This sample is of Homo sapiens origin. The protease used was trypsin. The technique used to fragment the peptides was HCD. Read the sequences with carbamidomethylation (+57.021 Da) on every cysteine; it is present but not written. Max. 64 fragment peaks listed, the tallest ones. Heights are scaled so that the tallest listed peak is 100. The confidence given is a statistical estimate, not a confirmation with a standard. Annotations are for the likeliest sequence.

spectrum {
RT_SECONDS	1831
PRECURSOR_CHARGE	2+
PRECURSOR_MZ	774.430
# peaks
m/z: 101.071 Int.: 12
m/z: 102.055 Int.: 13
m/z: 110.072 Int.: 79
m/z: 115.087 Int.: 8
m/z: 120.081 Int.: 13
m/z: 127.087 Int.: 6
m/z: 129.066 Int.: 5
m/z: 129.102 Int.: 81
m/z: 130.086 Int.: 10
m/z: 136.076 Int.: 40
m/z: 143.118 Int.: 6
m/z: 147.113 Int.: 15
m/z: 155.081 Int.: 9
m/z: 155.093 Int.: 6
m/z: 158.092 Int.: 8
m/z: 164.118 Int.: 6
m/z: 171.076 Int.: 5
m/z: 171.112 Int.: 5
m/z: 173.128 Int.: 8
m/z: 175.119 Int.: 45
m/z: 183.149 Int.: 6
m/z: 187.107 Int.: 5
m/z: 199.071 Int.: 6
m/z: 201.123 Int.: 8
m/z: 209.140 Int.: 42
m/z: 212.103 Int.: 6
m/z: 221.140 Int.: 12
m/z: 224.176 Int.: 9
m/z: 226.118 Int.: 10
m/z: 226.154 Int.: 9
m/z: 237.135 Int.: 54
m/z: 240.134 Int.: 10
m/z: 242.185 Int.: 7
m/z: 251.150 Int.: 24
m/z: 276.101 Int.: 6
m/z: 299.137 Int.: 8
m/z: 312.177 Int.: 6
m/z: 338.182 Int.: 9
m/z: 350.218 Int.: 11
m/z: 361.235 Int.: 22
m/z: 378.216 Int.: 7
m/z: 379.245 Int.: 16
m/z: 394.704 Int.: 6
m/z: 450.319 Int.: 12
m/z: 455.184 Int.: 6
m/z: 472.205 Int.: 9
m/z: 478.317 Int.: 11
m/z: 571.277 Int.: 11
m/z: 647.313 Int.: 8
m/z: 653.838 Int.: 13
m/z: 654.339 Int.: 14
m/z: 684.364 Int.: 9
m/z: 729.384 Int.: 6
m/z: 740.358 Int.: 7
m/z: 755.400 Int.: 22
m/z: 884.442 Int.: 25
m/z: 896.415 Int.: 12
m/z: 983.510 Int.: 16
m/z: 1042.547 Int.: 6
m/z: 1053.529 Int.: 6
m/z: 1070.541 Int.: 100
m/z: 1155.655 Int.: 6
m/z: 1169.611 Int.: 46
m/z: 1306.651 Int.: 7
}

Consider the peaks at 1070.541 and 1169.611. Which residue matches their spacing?
A residue mass of 99.068, that of valine (V), matches the observed gap of 99.070.

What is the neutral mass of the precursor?
Applying (m/z − 1.00728) × 2 yields 1546.845 Da.

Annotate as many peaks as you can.
102.055 is imm. E | 110.072 is imm. H | 158.092 is y1-NH3 | 175.119 is y1 | 187.107 is int(VS) | 209.140 is int(HV-CO) | 224.176 is b2-H2O | 237.135 is int(HV) | 242.185 is b2 | 251.150 is int(LH) | 312.177 is y2 | 350.218 is int(LHV) | 361.235 is b3-H2O | 379.245 is b3 | 450.319 is a4 | 455.184 is y3-NH3 | 472.205 is y3 | 478.317 is b4 | 571.277 is y4 | 653.838 is y11++ | 654.339 is y11++ isotope | 684.364 is y5 | 755.400 is y6 | 884.442 is y7 | 983.510 is y8 | 1070.541 is y9 | 1169.611 is y10

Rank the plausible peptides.
KLHVSVEALVCHR
Estimated probability: 99%

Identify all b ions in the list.
b2, b3 and b4.